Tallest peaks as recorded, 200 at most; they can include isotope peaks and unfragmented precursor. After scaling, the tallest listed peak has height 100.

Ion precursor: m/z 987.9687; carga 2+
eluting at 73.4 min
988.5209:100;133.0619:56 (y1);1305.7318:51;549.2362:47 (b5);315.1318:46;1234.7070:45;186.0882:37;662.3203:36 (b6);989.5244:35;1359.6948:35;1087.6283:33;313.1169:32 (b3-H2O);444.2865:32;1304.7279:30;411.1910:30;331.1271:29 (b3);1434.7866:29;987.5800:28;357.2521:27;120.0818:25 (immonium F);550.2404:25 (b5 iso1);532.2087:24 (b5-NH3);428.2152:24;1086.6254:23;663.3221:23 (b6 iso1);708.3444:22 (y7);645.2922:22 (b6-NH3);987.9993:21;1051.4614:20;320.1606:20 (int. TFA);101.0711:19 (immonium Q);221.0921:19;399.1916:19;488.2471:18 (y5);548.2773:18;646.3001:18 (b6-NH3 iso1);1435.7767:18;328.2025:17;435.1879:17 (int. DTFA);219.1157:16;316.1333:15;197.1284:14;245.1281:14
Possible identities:
#1 NDTFALIGYGSQGYGQGLN - strong, 90%
Theoretical neutral mass: 1973.9119 Da | Bonds covered: 6 of 18 | Neutral mass: 1973.923 Da | Order taken from the database: N1-T3, F4-A5, I7-Q12, G13-Y14, G15-L18

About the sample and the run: Species of origin: Saccharomyces cerevisiae. Experimental condition: material: mitochondria; genotype: wild type; method: Orbitrap Exploris 480, DDA positive mode. Peptides were generated by digestion with trypsin. Ion dissociation was performed by HCD.